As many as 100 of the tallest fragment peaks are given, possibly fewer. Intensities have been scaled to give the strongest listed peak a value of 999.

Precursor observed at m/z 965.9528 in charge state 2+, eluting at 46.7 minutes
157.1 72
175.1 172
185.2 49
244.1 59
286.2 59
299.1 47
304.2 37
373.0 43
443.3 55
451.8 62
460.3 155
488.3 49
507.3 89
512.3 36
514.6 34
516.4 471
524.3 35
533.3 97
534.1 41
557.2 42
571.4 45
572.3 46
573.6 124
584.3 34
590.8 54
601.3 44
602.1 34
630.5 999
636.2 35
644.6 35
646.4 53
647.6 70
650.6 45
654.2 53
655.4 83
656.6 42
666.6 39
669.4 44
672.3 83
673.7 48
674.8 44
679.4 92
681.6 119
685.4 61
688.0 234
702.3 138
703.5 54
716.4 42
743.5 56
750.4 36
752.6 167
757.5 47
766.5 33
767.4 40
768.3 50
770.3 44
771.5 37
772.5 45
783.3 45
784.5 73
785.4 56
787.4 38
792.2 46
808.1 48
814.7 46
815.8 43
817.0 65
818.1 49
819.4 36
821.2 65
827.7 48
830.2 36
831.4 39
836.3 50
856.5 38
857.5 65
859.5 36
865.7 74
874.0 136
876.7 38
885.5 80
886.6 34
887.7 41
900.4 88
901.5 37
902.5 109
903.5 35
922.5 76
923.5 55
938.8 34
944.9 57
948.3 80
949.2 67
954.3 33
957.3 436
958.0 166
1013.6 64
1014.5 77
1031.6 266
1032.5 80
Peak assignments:
175.1: y1
286.2: y2-H2O
299.1: b3
304.2: y2
443.3: y3-NH3
460.3: y3
507.3: y8-H2O^2
516.4: y8^2
557.2: b5
572.3: y4-NH3
630.5: y10^2
654.2: b6-H2O
655.4: b6-NH3
672.3: b6
688.0: y11^2
702.3: y5
703.5: y5 iso1
752.6: y12^2
767.4: b7-H2O
768.3: b7-NH3
831.4: y6
874.0: y14^2
885.5: y7-NH3
886.6: y7-NH3 iso1
900.4: b8
901.5: b8 iso1
902.5: y7
903.5: y7 iso1
957.3: parent-H2O^2
1013.6: y8-H2O
1014.5: y8-NH3
1031.6: y8
1032.5: y8 iso1
Putative IDs:
- ALNEEDLDEAEIERER | 99%
Mods: none
Chemical formula: C78H127N23O34
Monoisotopic mass: 1929.8916 Da
Explained intensity: 56%
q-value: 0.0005
Source protein: Elongation factor Ts (tsf, A0A7Y7QWZ3)
Protein positions: 199-214
Residues whose order the peaks leave open: A1-L2, L7-D8, I12-E13

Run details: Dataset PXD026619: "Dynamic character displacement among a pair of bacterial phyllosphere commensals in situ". Species listed for the study: Rhizobium sp. Leaf68 and Sphingomonas sp. Leaf257. For digestion, trypsin was used. Which instrument and fragmentation? Orbitrap Fusion and HCD. Fragment tolerance: 0.5 m/z.